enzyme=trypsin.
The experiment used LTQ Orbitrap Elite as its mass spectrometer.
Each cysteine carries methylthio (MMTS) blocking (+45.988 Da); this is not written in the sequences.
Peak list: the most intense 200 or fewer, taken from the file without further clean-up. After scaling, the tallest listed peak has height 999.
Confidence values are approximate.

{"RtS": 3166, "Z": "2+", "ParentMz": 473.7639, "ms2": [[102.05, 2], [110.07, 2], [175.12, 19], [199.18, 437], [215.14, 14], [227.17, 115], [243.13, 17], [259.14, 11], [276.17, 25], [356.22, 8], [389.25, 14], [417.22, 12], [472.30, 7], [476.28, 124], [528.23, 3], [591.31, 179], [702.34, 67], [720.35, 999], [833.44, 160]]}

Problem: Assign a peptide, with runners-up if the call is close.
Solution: {"LIEDSLTR": 0.99}

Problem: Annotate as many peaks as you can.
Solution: 102.05 is imm E, 175.12 is y1, 199.18 is a2, 215.14 is internal LT, 227.17 is b2, 243.13 is internal IE, 259.14 is y2-NH3, 276.17 is y2, 356.22 is b3, 389.25 is y3, 417.22 is y7^2, 476.28 is y4, 591.31 is y5, 702.34 is y6-H2O, 720.35 is y6, 833.44 is y7

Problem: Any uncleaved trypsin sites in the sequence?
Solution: None.

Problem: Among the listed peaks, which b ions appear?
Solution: b2 and b3.